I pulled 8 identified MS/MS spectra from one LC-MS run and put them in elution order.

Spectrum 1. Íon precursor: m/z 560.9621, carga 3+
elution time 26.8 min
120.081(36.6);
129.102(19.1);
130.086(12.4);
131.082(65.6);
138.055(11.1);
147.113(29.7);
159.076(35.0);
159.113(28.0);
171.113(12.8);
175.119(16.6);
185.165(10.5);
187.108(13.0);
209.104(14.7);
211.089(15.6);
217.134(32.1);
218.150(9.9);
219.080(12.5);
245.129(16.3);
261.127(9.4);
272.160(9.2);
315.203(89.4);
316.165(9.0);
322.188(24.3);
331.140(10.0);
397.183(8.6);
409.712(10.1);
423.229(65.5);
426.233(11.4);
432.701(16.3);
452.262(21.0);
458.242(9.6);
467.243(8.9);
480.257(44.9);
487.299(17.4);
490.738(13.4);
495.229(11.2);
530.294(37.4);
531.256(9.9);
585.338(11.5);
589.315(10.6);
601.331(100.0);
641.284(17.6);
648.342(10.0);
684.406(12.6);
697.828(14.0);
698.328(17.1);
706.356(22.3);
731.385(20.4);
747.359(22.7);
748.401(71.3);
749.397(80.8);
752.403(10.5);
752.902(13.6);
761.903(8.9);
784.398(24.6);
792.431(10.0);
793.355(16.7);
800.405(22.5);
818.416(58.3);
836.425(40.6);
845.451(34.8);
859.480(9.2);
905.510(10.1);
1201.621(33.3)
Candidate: SALAHPATSPFASQPAK
Confidence in the match: secure
Precursor error: +0.8 ppm
Protein's organism: Cupriavidus necator
Precursor neutral mass: 1679.864 Da
Peak assignments:
120.081(36.6) imm. F;
129.102(19.1) y_1-H2O;
130.086(12.4) y_1-NH3;
131.082(65.6) a_2;
138.055(11.1) none;
147.113(29.7) y_1;
159.076(35.0) b_2;
159.113(28.0) none;
171.113(12.8) none;
175.119(16.6) none;
185.165(10.5) none;
187.108(13.0) none;
209.104(14.7) int AH;
211.089(15.6) none;
217.134(32.1) int PF-CO;
218.150(9.9) y_2;
219.080(12.5) none;
245.129(16.3) int PF;
261.127(9.4) none;
272.160(9.2) b_3;
315.203(89.4) y_3;
316.165(9.0) int PFA;
322.188(24.3) int LAH;
331.140(10.0) none;
397.183(8.6) none;
409.712(10.1) b_9-H2O++;
423.229(65.5) y_8++;
426.233(11.4) y_4-NH3;
432.701(16.3) none;
452.262(21.0) a_5;
458.242(9.6) b_10-H2O++;
467.243(8.9) b_10++;
480.257(44.9) b_5;
487.299(17.4) none;
490.738(13.4) none;
495.229(11.2) none;
530.294(37.4) y_5;
531.256(9.9) int PFASQ;
585.338(11.5) none;
589.315(10.6) none;
601.331(100.0) y_6;
641.284(17.6) none;
648.342(10.0) b_7;
684.406(12.6) none;
697.828(14.0) none;
698.328(17.1) none;
706.356(22.3) none;
731.385(20.4) b_8-H2O;
747.359(22.7) none;
748.401(71.3) y_7;
749.397(80.8) b_8;
752.403(10.5) none;
752.902(13.6) y_15-H2O++;
761.903(8.9) y_15++;
784.398(24.6) none;
792.431(10.0) none;
793.355(16.7) none;
800.405(22.5) none;
818.416(58.3) b_9-H2O;
836.425(40.6) b_9;
845.451(34.8) y_8;
859.480(9.2) none;
905.510(10.1) none;
1201.621(33.3) y_12

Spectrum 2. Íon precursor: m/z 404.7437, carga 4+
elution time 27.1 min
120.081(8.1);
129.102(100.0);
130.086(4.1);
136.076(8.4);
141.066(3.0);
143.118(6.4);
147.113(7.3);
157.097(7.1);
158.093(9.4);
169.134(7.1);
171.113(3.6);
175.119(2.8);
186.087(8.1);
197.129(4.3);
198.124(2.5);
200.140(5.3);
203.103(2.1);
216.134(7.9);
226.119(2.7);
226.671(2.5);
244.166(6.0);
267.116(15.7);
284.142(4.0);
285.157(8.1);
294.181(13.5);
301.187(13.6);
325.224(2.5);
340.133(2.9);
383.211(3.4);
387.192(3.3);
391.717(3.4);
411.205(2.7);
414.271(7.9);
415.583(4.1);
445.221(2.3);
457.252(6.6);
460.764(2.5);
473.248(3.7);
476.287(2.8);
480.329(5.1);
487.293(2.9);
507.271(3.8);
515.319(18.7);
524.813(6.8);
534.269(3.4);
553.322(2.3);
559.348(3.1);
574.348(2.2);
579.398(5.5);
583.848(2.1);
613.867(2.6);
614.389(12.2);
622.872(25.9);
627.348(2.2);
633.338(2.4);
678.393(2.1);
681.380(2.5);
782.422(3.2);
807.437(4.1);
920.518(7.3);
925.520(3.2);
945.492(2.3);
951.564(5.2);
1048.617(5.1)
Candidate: GVSKPVKLEIRDFK
Confidence in the match: secure
Precursor error: -0.0 ppm
Protein's organism: Cupriavidus necator
Precursor neutral mass: 1614.946 Da
Peak assignments:
120.081(8.1) imm. F;
129.102(100.0) a_2;
130.086(4.1) y_1-NH3;
136.076(8.4) none;
141.066(3.0) none;
143.118(6.4) none;
147.113(7.3) y_1;
157.097(7.1) b_2;
158.093(9.4) none;
169.134(7.1) int PV-CO;
171.113(3.6) none;
175.119(2.8) none;
186.087(8.1) none;
197.129(4.3) int PV;
198.124(2.5) none;
200.140(5.3) none;
203.103(2.1) none;
216.134(7.9) a_3;
226.119(2.7) b_3-H2O;
226.671(2.5) none;
244.166(6.0) none;
267.116(15.7) none;
284.142(4.0) none;
285.157(8.1) none;
294.181(13.5) y_2;
301.187(13.6) none;
325.224(2.5) int KPV;
340.133(2.9) none;
383.211(3.4) none;
387.192(3.3) none;
391.717(3.4) none;
411.205(2.7) none;
414.271(7.9) none;
415.583(4.1) y_10+++;
445.221(2.3) none;
457.252(6.6) none;
460.764(2.5) y_7++;
473.248(3.7) none;
476.287(2.8) none;
480.329(5.1) none;
487.293(2.9) y_12+++;
507.271(3.8) none;
515.319(18.7) none;
524.813(6.8) y_8++;
534.269(3.4) none;
553.322(2.3) none;
559.348(3.1) none;
574.348(2.2) y_9++;
579.398(5.5) none;
583.848(2.1) none;
613.867(2.6) y_10-H2O++;
614.389(12.2) none;
622.872(25.9) y_10++;
627.348(2.2) none;
633.338(2.4) none;
678.393(2.1) y_5;
681.380(2.5) none;
782.422(3.2) none;
807.437(4.1) y_6;
920.518(7.3) y_7;
925.520(3.2) none;
945.492(2.3) none;
951.564(5.2) none;
1048.617(5.1) y_8

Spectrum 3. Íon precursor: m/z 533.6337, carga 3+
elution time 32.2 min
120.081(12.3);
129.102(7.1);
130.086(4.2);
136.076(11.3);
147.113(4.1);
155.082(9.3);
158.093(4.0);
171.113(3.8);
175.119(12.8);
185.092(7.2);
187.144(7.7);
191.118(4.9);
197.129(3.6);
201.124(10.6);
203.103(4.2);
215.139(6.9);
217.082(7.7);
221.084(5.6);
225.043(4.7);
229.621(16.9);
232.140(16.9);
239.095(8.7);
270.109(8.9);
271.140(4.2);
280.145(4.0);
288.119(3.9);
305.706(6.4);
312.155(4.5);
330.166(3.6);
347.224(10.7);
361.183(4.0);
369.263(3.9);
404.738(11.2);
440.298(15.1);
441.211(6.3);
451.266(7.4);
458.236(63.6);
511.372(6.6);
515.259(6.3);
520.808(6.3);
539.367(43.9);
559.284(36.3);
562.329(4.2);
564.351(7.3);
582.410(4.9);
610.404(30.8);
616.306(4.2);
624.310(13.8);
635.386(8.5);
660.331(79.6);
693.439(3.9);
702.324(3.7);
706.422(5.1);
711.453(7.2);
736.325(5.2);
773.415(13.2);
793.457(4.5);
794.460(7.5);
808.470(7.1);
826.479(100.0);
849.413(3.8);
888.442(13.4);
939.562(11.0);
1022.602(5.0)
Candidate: RVIAVATDITTPEGR
Confidence in the match: secure
Precursor error: +0.3 ppm
Protein's organism: Cupriavidus necator
Precursor neutral mass: 1597.879 Da
Peak assignments:
120.081(12.3) b_2-NH3++;
129.102(7.1) none;
130.086(4.2) none;
136.076(11.3) none;
147.113(4.1) none;
155.082(9.3) none;
158.093(4.0) y_1-NH3;
171.113(3.8) int AV;
175.119(12.8) y_1;
185.092(7.2) int TT-H2O;
187.144(7.7) int IT-CO;
191.118(4.9) none;
197.129(3.6) int IT-H2O;
201.124(10.6) none;
203.103(4.2) int TT;
215.139(6.9) int IT;
217.082(7.7) int TD;
221.084(5.6) none;
225.043(4.7) none;
229.621(16.9) y_4++;
232.140(16.9) y_2;
239.095(8.7) none;
270.109(8.9) int ATD-H2O;
271.140(4.2) y_5-H2O++;
280.145(4.0) y_5++;
288.119(3.9) int ATD;
305.706(6.4) b_6++;
312.155(4.5) int TDI-H2O;
330.166(3.6) int TDI;
347.224(10.7) b_7-H2O++;
361.183(4.0) y_3;
369.263(3.9) b_3;
404.738(11.2) b_8-H2O++;
440.298(15.1) b_4;
441.211(6.3) y_4-NH3;
451.266(7.4) none;
458.236(63.6) y_4;
511.372(6.6) a_5;
515.259(6.3) none;
520.808(6.3) b_10++;
539.367(43.9) b_5;
559.284(36.3) y_5;
562.329(4.2) b_11-H2O++;
564.351(7.3) none;
582.410(4.9) a_6;
610.404(30.8) b_6;
616.306(4.2) none;
624.310(13.8) none;
635.386(8.5) none;
660.331(79.6) y_6;
693.439(3.9) b_7-H2O;
702.324(3.7) none;
706.422(5.1) none;
711.453(7.2) b_7;
736.325(5.2) none;
773.415(13.2) y_7;
793.457(4.5) none;
794.460(7.5) none;
808.470(7.1) b_8-H2O;
826.479(100.0) b_8;
849.413(3.8) none;
888.442(13.4) y_8;
939.562(11.0) b_9;
1022.602(5.0) b_10-H2O
Further peaks fit a co-eluting peptide: SDRVNETSAALYLR [z=3] - y_3 451.266, y_4 564.351, y_5 635.386, y_6 706.422, y_7 793.457

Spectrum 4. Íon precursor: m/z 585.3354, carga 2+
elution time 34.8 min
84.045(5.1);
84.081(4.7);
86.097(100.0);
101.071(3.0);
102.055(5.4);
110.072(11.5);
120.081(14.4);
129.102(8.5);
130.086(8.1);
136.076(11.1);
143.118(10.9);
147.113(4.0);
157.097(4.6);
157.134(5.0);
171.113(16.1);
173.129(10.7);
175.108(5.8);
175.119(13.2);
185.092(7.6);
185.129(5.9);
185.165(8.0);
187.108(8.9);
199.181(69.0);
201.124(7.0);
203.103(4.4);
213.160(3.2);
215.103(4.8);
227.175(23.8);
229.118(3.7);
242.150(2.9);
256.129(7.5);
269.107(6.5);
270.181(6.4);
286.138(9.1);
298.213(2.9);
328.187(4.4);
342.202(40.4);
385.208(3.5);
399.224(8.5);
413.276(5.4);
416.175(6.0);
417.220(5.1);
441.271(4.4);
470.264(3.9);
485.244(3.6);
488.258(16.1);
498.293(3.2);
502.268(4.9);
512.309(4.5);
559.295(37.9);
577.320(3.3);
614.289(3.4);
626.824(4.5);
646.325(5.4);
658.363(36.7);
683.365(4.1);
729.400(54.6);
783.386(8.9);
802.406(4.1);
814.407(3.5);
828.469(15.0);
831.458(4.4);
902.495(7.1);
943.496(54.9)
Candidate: LIDVAVAANQR
Confidence in the match: secure
Precursor error: -0.1 ppm
Protein's organism: Cupriavidus necator
Precursor neutral mass: 1168.656 Da
Peak assignments:
84.045(5.1) imm. Q-NH3;
84.081(4.7) none;
86.097(100.0) imm. L/I;
101.071(3.0) imm. Q;
102.055(5.4) none;
110.072(11.5) none;
120.081(14.4) none;
129.102(8.5) none;
130.086(8.1) none;
136.076(11.1) none;
143.118(10.9) int VA-CO;
147.113(4.0) none;
157.097(4.6) none;
157.134(5.0) none;
171.113(16.1) int VA;
173.129(10.7) none;
175.108(5.8) none;
175.119(13.2) y_1;
185.092(7.6) none;
185.129(5.9) none;
185.165(8.0) none;
187.108(8.9) int DV-CO;
199.181(69.0) a_2;
201.124(7.0) int ID-CO;
203.103(4.4) none;
213.160(3.2) none;
215.103(4.8) int DV;
227.175(23.8) b_2;
229.118(3.7) int ID;
242.150(2.9) int AVA;
256.129(7.5) none;
269.107(6.5) none;
270.181(6.4) int VAV;
286.138(9.1) int DVA;
298.213(2.9) none;
328.187(4.4) int IDV;
342.202(40.4) b_3;
385.208(3.5) int DVAV;
399.224(8.5) int IDVA;
413.276(5.4) a_4;
416.175(6.0) none;
417.220(5.1) y_3;
441.271(4.4) b_4;
470.264(3.9) none;
485.244(3.6) none;
488.258(16.1) y_4;
498.293(3.2) none;
502.268(4.9) none;
512.309(4.5) b_5;
559.295(37.9) y_5;
577.320(3.3) none;
614.289(3.4) none;
626.824(4.5) none;
646.325(5.4) none;
658.363(36.7) y_6;
683.365(4.1) none;
729.400(54.6) y_7;
783.386(8.9) none;
802.406(4.1) none;
814.407(3.5) none;
828.469(15.0) y_8;
831.458(4.4) none;
902.495(7.1) none;
943.496(54.9) y_9

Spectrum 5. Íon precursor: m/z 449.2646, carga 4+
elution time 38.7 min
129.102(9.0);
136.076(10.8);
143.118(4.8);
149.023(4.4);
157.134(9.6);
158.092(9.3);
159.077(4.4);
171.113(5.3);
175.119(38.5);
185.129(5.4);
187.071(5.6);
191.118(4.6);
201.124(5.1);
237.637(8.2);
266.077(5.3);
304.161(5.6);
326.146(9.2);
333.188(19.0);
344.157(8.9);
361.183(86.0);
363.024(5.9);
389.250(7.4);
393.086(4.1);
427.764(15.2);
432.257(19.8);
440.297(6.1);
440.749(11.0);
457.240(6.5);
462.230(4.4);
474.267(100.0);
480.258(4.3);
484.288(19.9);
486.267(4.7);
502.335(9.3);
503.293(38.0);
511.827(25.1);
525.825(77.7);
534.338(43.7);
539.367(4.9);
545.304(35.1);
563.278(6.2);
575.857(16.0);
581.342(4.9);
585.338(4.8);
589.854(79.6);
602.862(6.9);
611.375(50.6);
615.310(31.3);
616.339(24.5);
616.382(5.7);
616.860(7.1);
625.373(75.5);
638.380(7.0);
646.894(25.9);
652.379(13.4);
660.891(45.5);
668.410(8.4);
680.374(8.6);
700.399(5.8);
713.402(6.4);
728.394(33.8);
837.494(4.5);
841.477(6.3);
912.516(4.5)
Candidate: RVLDTLRPVQAALGER
Confidence in the match: secure
Precursor error: +1.2 ppm
Protein's organism: Cupriavidus necator
Precursor neutral mass: 1793.029 Da
Peak assignments:
129.102(9.0) none;
136.076(10.8) none;
143.118(4.8) int LG-CO;
149.023(4.4) none;
157.134(9.6) int AL-CO;
158.092(9.3) y_1-NH3;
159.077(4.4) int GE-CO;
171.113(5.3) int LG;
175.119(38.5) y_1;
185.129(5.4) int AL;
187.071(5.6) int GE;
191.118(4.6) none;
201.124(5.1) none;
237.637(8.2) y_4++;
266.077(5.3) none;
304.161(5.6) y_2;
326.146(9.2) none;
333.188(19.0) none;
344.157(8.9) y_3-NH3;
361.183(86.0) y_3;
363.024(5.9) none;
389.250(7.4) none;
393.086(4.1) none;
427.764(15.2) b_7++;
432.257(19.8) none;
440.297(6.1) none;
440.749(11.0) none;
457.240(6.5) y_4-NH3;
462.230(4.4) none;
474.267(100.0) y_4;
480.258(4.3) none;
484.288(19.9) b_4;
486.267(4.7) int DTLR;
502.335(9.3) none;
503.293(38.0) none;
511.827(25.1) none;
525.825(77.7) b_9++;
534.338(43.7) none;
539.367(4.9) none;
545.304(35.1) y_5;
563.278(6.2) none;
575.857(16.0) none;
581.342(4.9) b_10-NH3++;
585.338(4.8) b_5;
589.854(79.6) b_10++;
602.862(6.9) none;
611.375(50.6) none;
615.310(31.3) none;
616.339(24.5) y_6;
616.382(5.7) none;
616.860(7.1) b_11-NH3++;
625.373(75.5) b_11++;
638.380(7.0) none;
646.894(25.9) none;
652.379(13.4) b_12-NH3++;
660.891(45.5) b_12++;
668.410(8.4) none;
680.374(8.6) none;
700.399(5.8) none;
713.402(6.4) none;
728.394(33.8) none;
837.494(4.5) b_7-NH3;
841.477(6.3) none;
912.516(4.5) none

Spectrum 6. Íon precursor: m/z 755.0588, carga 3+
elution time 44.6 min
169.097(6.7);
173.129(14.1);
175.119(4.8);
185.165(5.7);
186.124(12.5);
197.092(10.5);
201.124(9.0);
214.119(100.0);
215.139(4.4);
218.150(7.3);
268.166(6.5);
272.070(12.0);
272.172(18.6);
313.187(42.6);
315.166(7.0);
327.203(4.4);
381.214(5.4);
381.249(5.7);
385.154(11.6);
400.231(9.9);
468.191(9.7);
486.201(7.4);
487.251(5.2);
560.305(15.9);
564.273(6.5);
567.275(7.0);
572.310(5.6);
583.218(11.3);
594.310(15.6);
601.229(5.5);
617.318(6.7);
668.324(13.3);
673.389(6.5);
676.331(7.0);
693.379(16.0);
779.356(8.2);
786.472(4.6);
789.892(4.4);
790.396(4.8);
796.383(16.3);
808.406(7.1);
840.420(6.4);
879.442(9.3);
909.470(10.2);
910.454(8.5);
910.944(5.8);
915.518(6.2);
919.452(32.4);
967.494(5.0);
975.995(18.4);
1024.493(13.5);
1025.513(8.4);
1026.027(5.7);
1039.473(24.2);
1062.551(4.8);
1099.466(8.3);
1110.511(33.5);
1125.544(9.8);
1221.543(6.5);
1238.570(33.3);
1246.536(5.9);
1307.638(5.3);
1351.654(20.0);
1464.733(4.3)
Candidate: VNVLGTTNLLQAC(+57.02)ADVGHQPR
Confidence in the match: secure
Precursor error: +0.3 ppm
Precursor neutral mass: 2262.155 Da
Peak assignments:
169.097(6.7) none;
173.129(14.1) none;
175.119(4.8) y_1;
185.165(5.7) none;
186.124(12.5) a_2;
197.092(10.5) b_2-NH3;
201.124(9.0) none;
214.119(100.0) b_2;
215.139(4.4) none;
218.150(7.3) none;
268.166(6.5) none;
272.070(12.0) none;
272.172(18.6) y_2;
313.187(42.6) b_3;
315.166(7.0) none;
327.203(4.4) int NVL;
381.214(5.4) none;
381.249(5.7) none;
385.154(11.6) none;
400.231(9.9) y_3;
468.191(9.7) none;
486.201(7.4) none;
487.251(5.2) none;
560.305(15.9) none;
564.273(6.5) none;
567.275(7.0) none;
572.310(5.6) none;
583.218(11.3) none;
594.310(15.6) y_5;
601.229(5.5) none;
617.318(6.7) none;
668.324(13.3) none;
673.389(6.5) none;
676.331(7.0) y_12++;
693.379(16.0) y_6;
779.356(8.2) none;
786.472(4.6) none;
789.892(4.4) y_14++;
790.396(4.8) y_7-H2O;
796.383(16.3) none;
808.406(7.1) y_7;
840.420(6.4) y_15++;
879.442(9.3) y_8;
909.470(10.2) none;
910.454(8.5) y_17-H2O++;
910.944(5.8) y_17-NH3++;
915.518(6.2) none;
919.452(32.4) y_17++;
967.494(5.0) none;
975.995(18.4) y_18++;
1024.493(13.5) none;
1025.513(8.4) none;
1026.027(5.7) none;
1039.473(24.2) y_9;
1062.551(4.8) none;
1099.466(8.3) none;
1110.511(33.5) y_10;
1125.544(9.8) none;
1221.543(6.5) y_11-NH3;
1238.570(33.3) y_11;
1246.536(5.9) none;
1307.638(5.3) none;
1351.654(20.0) y_12;
1464.733(4.3) y_13

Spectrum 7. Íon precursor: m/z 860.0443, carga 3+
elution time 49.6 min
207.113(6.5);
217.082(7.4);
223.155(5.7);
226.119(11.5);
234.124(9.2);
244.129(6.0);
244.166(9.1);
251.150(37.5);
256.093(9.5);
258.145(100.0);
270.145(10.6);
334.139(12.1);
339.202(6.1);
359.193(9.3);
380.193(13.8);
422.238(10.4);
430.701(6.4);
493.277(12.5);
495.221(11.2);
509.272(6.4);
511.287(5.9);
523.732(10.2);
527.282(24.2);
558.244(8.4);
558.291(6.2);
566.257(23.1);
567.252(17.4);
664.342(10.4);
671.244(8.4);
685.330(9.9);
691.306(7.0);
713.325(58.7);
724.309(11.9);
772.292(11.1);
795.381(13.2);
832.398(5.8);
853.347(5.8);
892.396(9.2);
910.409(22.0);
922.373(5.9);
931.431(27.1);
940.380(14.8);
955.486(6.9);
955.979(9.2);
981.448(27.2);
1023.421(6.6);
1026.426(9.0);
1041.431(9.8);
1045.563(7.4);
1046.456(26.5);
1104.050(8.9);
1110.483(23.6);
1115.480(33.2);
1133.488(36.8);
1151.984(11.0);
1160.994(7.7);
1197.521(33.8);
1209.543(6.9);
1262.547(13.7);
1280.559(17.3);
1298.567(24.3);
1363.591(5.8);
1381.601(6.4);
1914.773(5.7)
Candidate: LHEDAFFADSFTSEADMHPATPAA
Confidence in the match: secure
Precursor error: -0.3 ppm
Protein's organism: Cupriavidus necator
Precursor neutral mass: 2577.111 Da
Peak assignments:
207.113(6.5) none;
217.082(7.4) int SE;
223.155(5.7) a_2;
226.119(11.5) none;
234.124(9.2) none;
244.129(6.0) none;
244.166(9.1) none;
251.150(37.5) b_2;
256.093(9.5) none;
258.145(100.0) y_3;
270.145(10.6) int PAT;
334.139(12.1) int DAF;
339.202(6.1) none;
359.193(9.3) y_4;
380.193(13.8) b_3;
422.238(10.4) none;
430.701(6.4) b_7++;
493.277(12.5) none;
495.221(11.2) b_4;
509.272(6.4) y_6-H2O;
511.287(5.9) none;
523.732(10.2) b_9++;
527.282(24.2) y_6;
558.244(8.4) b_10-H2O++;
558.291(6.2) none;
566.257(23.1) b_5;
567.252(17.4) b_10++;
664.342(10.4) y_7;
671.244(8.4) none;
685.330(9.9) a_6;
691.306(7.0) b_12++;
713.325(58.7) b_6;
724.309(11.9) none;
772.292(11.1) none;
795.381(13.2) y_8;
832.398(5.8) none;
853.347(5.8) none;
892.396(9.2) y_9-H2O;
910.409(22.0) y_9;
922.373(5.9) none;
931.431(27.1) b_8;
940.380(14.8) none;
955.486(6.9) none;
955.979(9.2) none;
981.448(27.2) y_10;
1023.421(6.6) none;
1026.426(9.0) b_18++;
1041.431(9.8) none;
1045.563(7.4) none;
1046.456(26.5) b_9;
1104.050(8.9) none;
1110.483(23.6) y_11;
1115.480(33.2) b_10-H2O;
1133.488(36.8) b_10;
1151.984(11.0) b_21-H2O++;
1160.994(7.7) b_21++;
1197.521(33.8) y_12;
1209.543(6.9) none;
1262.547(13.7) b_11-H2O;
1280.559(17.3) b_11;
1298.567(24.3) y_13;
1363.591(5.8) b_12-H2O;
1381.601(6.4) b_12;
1914.773(5.7) b_17

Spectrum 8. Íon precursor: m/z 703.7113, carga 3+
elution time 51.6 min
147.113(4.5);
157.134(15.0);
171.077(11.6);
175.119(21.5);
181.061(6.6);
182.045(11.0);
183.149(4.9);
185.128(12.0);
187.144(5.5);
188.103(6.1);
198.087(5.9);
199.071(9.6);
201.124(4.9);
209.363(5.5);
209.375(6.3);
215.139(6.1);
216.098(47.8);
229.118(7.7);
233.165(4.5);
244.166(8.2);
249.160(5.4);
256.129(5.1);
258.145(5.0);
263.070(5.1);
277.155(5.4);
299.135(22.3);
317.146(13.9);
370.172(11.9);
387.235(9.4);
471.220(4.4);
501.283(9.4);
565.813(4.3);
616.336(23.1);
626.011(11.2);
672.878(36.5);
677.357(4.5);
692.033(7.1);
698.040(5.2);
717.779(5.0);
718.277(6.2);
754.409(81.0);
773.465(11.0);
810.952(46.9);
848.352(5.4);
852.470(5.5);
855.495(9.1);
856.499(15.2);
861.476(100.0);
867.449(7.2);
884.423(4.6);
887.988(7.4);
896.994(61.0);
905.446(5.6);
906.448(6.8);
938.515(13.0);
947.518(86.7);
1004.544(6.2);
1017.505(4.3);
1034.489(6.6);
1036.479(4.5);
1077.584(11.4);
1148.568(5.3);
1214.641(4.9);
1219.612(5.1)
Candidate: TNTATLYLTELDVTRLER
Confidence in the match: secure
Precursor error: +0.3 ppm
Protein's organism: Cupriavidus necator
Precursor neutral mass: 2108.112 Da
Peak assignments:
147.113(4.5) none;
157.134(15.0) none;
171.077(11.6) none;
175.119(21.5) y_1;
181.061(6.6) none;
182.045(11.0) none;
183.149(4.9) none;
185.128(12.0) none;
187.144(5.5) int TL-CO;
188.103(6.1) a_2;
198.087(5.9) b_2-H2O;
199.071(9.6) b_2-NH3;
201.124(4.9) int VT;
209.363(5.5) none;
209.375(6.3) none;
215.139(6.1) int TL;
216.098(47.8) b_2;
229.118(7.7) int LD;
233.165(4.5) none;
244.166(8.2) none;
249.160(5.4) int LY-CO;
256.129(5.1) none;
258.145(5.0) none;
263.070(5.1) none;
277.155(5.4) int LY;
299.135(22.3) b_3-H2O;
317.146(13.9) b_3;
370.172(11.9) b_4-H2O;
387.235(9.4) y_6++;
471.220(4.4) b_5-H2O;
501.283(9.4) none;
565.813(4.3) y_9++;
616.336(23.1) y_10++;
626.011(11.2) none;
672.878(36.5) y_11++;
677.357(4.5) none;
692.033(7.1) none;
698.040(5.2) prec-NH3+++;
717.779(5.0) none;
718.277(6.2) none;
754.409(81.0) y_12++;
773.465(11.0) y_6;
810.952(46.9) y_13++;
848.352(5.4) none;
852.470(5.5) y_14-H2O++;
855.495(9.1) none;
856.499(15.2) none;
861.476(100.0) y_14++;
867.449(7.2) none;
884.423(4.6) none;
887.988(7.4) y_15-H2O++;
896.994(61.0) y_15++;
905.446(5.6) none;
906.448(6.8) none;
938.515(13.0) y_16-H2O++;
947.518(86.7) y_16++;
1004.544(6.2) y_17++;
1017.505(4.3) none;
1034.489(6.6) none;
1036.479(4.5) none;
1077.584(11.4) none;
1148.568(5.3) none;
1214.641(4.9) y_10-NH3;
1219.612(5.1) none

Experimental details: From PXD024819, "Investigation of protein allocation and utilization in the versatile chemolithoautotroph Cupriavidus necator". Biological source: Cupriavidus necator H16. The study asks how the chemolithoautotroph Cupriavidus necator H16 allocates its proteome across growth conditions. Cells were grown in chemostats limited by fructose, formate, succinate or ammonium, with the dilution (growth) rate raised stepwise from 0.05 to 0.25 per hour. Steady-state proteomes were quantified label-free and used to constrain a resource balance analysis model. Bead-beating lysis in urea/TEAB, DTT reduction, chloroacetamide alkylation, Lys-C and trypsin digestion, SPE cleanup; nanoLC C18 (50 cm) 90 min gradient on Q Exactive HF, data-dependent top-8 acquisition, label-free. Conditions of this sample: strain: H16 (DSM 428); genome: GCA_000009285.2; material: whole cells; setting: chemostat steady state; medium: minimal medium, ammonium limitation (fructose carbon source); dilution rate: 0.20 per hour. The proteins had been digested by trypsin. These are HCD spectra acquired on Q Exactive HF.